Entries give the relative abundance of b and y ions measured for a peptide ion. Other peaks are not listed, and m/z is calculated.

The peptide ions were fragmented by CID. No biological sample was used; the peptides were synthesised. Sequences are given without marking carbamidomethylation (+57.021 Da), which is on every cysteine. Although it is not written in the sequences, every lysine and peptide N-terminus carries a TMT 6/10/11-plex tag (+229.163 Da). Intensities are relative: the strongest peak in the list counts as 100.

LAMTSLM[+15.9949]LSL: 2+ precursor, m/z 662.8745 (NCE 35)
- 219.1339 (15) = y_2
- 332.2180 (23) = y_3
- 343.2543 (23) = b_1
- 414.2914 (15) = b_2
- 479.2534 (31) = y_4
- 545.3318 (38) = b_3
- 592.3375 (15) = y_5
- 646.3796 (31) = b_4
- 679.3695 (8) = y_6
- 733.4116 (15) = b_5
- 780.4172 (15) = y_7
- 846.4957 (46) = b_6
- 982.4948 (23) = y_9
- 993.5311 (100) = b_7
- 1106.6151 (54) = b_8

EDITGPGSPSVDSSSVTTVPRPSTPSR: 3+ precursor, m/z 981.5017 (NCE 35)
- 359.2128 (6) = b_1
- 449.2487 (2) = y_8++
- 474.2397 (40) = b_2
- 498.7829 (2) = y_9++
- 549.3067 (2) = y_10++
- 587.3238 (14) = b_3
- 599.8306 (4) = y_11++
- 644.3362 (18) = y_6
- 649.3647 (2) = y_12++
- 688.3715 (16) = b_4
- 692.8808 (2) = y_13++
- 736.3968 (2) = y_14++
- 745.3929 (18) = b_5
- 779.9128 (100) = y_15++
- 837.4263 (10) = y_16++
- 842.4457 (2) = b_6
- 886.9605 (3) = y_17++
- 897.4901 (4) = y_8
- 899.4672 (7) = b_7
- 930.4765 (2) = y_18++
- 986.4992 (13) = b_8
- 1022.5189 (5) = y_20++
- 1051.0297 (5) = y_21++
- 1097.6062 (1) = y_10
- 1099.5560 (23) = y_22++
- 1128.0668 (25) = y_23++
- 1150.0844 (6) = b_21++
- 1170.5840 (3) = b_10
- 1178.5906 (31) = y_24++
- 1198.6538 (1) = y_11
- 1235.1326 (47) = y_25++
- 1242.1268 (1) = b_23++
- 1269.6525 (4) = b_11
- 1292.6506 (14) = b_24++
- 1384.6793 (30) = b_12
- 1471.7864 (1) = y_14
- 1558.8184 (5) = y_15

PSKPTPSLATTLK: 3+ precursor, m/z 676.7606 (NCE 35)
- 376.2757 (64) = y_1
- 386.2601 (53) = b_3++
- 414.2550 (8) = b_2
- 434.7865 (8) = b_4++
- 485.3103 (100) = b_5++
- 489.3598 (55) = y_2
- 530.3342 (12) = y_8++
- 533.8367 (3) = b_6++
- 577.3527 (70) = b_7++
- 590.4075 (73) = y_3
- 629.3844 (6) = y_10++
- 633.8947 (98) = b_8++
- 669.4133 (29) = b_9++
- 691.4551 (83) = y_4
- 719.9371 (77) = b_10++
- 762.4922 (86) = y_5
- 770.4610 (45) = b_11++
- 771.5129 (29) = b_3
- 808.0134 (9) = y_11++
- 827.0030 (20) = b_12++
- 851.5294 (14) = y_12++
- 868.5657 (2) = b_4
- 875.5764 (21) = y_6
- 962.6083 (8) = y_7
- 969.6133 (18) = b_5
- 1059.6611 (44) = y_8
- 1153.6981 (2) = b_7
- 1160.7089 (2) = y_9
- 1257.7616 (26) = y_10
- 1266.7822 (3) = b_8
- 1337.8193 (5) = b_9

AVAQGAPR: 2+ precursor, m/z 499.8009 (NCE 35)
- 175.1190 (10) = y_1
- 272.1717 (11) = y_2
- 300.1666 (6) = y_6++
- 301.2073 (27) = b_1
- 343.2088 (2) = y_3
- 400.2303 (35) = y_4
- 471.3128 (17) = b_3
- 528.2889 (10) = y_5
- 599.3260 (52) = y_6
- 656.3929 (32) = b_5
- 698.3944 (38) = y_7
- 727.4300 (100) = b_6
- 824.4828 (6) = b_7

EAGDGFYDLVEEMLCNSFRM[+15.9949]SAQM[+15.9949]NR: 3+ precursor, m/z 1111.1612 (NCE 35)
- 602.2983 (67) = b_4
- 1067.9604 (33) = y_17++
- 1084.4785 (100) = b_8
- 1124.5026 (17) = y_18++
- 1349.0952 (17) = b_21++
- 1365.5925 (83) = y_22++
- 1487.1354 (17) = y_25++

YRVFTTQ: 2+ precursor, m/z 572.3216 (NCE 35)
- 248.1241 (17) = y_2
- 349.1718 (3) = y_3
- 376.2085 (5) = y_6++
- 393.2336 (5) = b_1
- 398.2394 (10) = b_4++
- 448.7632 (28) = b_5++
- 496.2402 (7) = y_4
- 499.2870 (48) = b_6++
- 549.3347 (100) = b_2
- 648.4031 (8) = b_3
- 751.4097 (8) = y_6
- 795.4715 (7) = b_4
- 896.5192 (8) = b_5
- 997.5668 (13) = b_6

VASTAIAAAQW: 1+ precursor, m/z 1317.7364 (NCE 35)
- 400.2757 (3) = b_2
- 487.3078 (7) = b_3
- 588.3555 (14) = b_4
- 659.3511 (46) = y_6
- 772.4766 (71) = b_6
- 843.5137 (79) = b_7
- 914.5508 (100) = b_8
- 985.5880 (92) = b_9
- 1113.6465 (96) = b_10

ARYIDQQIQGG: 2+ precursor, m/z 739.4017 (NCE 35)
- 261.1194 (3) = y_3
- 301.2073 (1) = b_1
- 374.2034 (3) = y_4
- 424.7450 (10) = b_5++
- 457.3084 (4) = b_2
- 488.7743 (4) = b_6++
- 502.2620 (2) = y_5
- 552.8036 (26) = b_7++
- 589.3016 (1) = y_10++
- 609.3456 (37) = b_8++
- 620.3718 (2) = b_3
- 630.3206 (10) = y_6
- 673.3749 (100) = b_9++
- 701.8857 (19) = b_10++
- 733.4558 (6) = b_4
- 848.4828 (39) = b_5
- 976.5413 (6) = b_6
- 1104.6000 (7) = b_7
- 1177.5961 (1) = y_10
- 1217.6840 (13) = b_8

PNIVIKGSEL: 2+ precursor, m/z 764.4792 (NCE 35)
- 441.2659 (18) = b_2
- 554.3500 (36) = b_3
- 562.3838 (67) = b_6++
- 590.8945 (17) = b_7++
- 634.4105 (24) = b_8++
- 653.4184 (48) = b_4
- 698.9318 (100) = b_9++
- 766.5024 (8) = b_5
- 875.5400 (36) = y_6
- 974.6083 (39) = y_7
- 1087.6924 (10) = y_8
- 1201.7354 (6) = y_9